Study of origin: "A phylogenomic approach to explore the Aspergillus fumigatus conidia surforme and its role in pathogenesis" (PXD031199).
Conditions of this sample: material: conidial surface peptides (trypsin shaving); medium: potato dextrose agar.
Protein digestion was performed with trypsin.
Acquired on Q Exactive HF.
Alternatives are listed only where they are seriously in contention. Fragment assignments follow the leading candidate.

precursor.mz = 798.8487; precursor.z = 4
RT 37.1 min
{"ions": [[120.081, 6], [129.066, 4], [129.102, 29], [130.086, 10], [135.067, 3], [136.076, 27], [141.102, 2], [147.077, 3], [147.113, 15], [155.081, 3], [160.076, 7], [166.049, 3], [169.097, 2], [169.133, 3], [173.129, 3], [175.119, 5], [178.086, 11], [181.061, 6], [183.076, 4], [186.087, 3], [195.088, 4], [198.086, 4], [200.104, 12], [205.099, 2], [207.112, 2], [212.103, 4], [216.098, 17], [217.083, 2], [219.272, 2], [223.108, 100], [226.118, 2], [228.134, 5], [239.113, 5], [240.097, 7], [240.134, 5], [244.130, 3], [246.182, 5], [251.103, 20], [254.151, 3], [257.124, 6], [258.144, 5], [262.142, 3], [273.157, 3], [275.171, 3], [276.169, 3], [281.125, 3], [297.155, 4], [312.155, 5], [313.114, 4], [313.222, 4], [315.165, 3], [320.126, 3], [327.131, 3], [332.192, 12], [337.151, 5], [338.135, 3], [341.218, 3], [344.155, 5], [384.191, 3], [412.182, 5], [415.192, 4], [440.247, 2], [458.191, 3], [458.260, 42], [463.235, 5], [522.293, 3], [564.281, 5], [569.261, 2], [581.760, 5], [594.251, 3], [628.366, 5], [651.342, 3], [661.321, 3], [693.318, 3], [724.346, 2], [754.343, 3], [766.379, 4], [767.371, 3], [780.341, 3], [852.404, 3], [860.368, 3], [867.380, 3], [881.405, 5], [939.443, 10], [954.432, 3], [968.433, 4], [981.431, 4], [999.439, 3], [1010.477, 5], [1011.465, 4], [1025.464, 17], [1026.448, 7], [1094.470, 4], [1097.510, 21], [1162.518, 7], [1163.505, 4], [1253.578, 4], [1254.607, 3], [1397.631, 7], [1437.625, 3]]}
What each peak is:
- y1-H2O, 129.102
- y1-NH3, 130.086
- imm(Y), 136.076
- y1, 147.113
- a2, 223.108
- b2, 251.103
- y2-NH3, 258.144
- y2, 275.171
- y3-NH3, 315.165
- b3-H2O, 320.126
- y3, 332.192
- b3, 338.135
- int SQQA, 415.192
- y4, 463.235
- y5, 564.281
- y11^2, 581.760
- b5, 594.251
- y6, 693.318
- y8, 881.405
- y9, 968.433
- y27^3, 981.431
- y10, 1025.464
- y11, 1162.518
Proposed peptides:
  SYSQQAYDSVRGETDNQTHGSSTETMGQK 90%
Modified residues: none; Formula: C128H198N40O54S; Error: -1.3 ppm; Bonds covered: 13 of 28
Probably co-isolated: AQGSGVSASQSDFEVK, charge 2, m/z 798.88; its peaks: b2 200.104, y2 246.182, b3 257.124, b4 344.155, y4 522.293, y6 724.346, y7 852.404, y8 939.443, y9 1010.477, y10 1097.510